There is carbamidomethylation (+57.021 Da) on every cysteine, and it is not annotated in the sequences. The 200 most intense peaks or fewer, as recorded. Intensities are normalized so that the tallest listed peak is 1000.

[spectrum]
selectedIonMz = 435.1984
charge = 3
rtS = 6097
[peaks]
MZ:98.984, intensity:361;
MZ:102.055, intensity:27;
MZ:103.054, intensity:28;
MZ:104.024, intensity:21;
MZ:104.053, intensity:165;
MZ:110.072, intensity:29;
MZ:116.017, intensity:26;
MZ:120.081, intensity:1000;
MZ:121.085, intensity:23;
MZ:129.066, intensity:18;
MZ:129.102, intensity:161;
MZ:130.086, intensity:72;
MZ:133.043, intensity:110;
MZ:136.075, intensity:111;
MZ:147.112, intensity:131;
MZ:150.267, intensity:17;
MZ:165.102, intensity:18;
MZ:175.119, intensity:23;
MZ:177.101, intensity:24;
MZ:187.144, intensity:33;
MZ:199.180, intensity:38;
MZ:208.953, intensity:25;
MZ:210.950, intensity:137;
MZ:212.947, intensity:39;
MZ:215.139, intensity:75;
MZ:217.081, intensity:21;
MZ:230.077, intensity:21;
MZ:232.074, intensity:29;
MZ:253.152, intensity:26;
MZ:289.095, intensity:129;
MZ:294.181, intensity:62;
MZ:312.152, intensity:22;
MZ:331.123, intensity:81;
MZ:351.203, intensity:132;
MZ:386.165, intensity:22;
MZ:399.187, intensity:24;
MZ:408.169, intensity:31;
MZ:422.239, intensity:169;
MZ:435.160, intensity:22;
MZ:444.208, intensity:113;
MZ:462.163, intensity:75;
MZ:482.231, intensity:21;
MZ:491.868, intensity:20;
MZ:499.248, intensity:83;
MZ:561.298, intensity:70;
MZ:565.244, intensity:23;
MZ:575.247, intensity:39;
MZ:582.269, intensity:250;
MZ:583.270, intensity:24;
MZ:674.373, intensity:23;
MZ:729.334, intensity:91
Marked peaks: 147.11 y1 +K, 294.18 y2 +F, 351.20 y3 +G, 422.24 y4 +A, 582.27 y5 +C, 729.33 y6 +F, 215.14 b2 +IT, 444.21 b4 +DN, 575.25 b5 +M, 129.10 y1-H2O, 130.09 y1-NH3, 565.24 y5-NH3, 312.15 b3-H2O, 187.14 a2, 129.07 int. AG, 217.08 int. TD, 230.08 int. DN, 232.07 int. CA, 289.10 int. CAG, 331.12 int. TDN, 462.16 int. TDNM, 104.05 immonium M, 120.08 immonium F, 133.04 immonium C(cam), 121.09 immonium F isotope, 583.27 y5 isotope
Interpretation: ITDNMFCAGFK (secure)
Modified residues: only the fixed ones; Calculated monoisotopic mass: 1302.5737 Da; Precursor error: -0.2 ppm; Share of listed intensity explained: 71%; Measured neutral mass: 1302.573 Da; Residues the ladder does not order: I1-T2, D3-N4

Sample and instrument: Enzyme: trypsin. The measurements were made on Q Exactive Plus.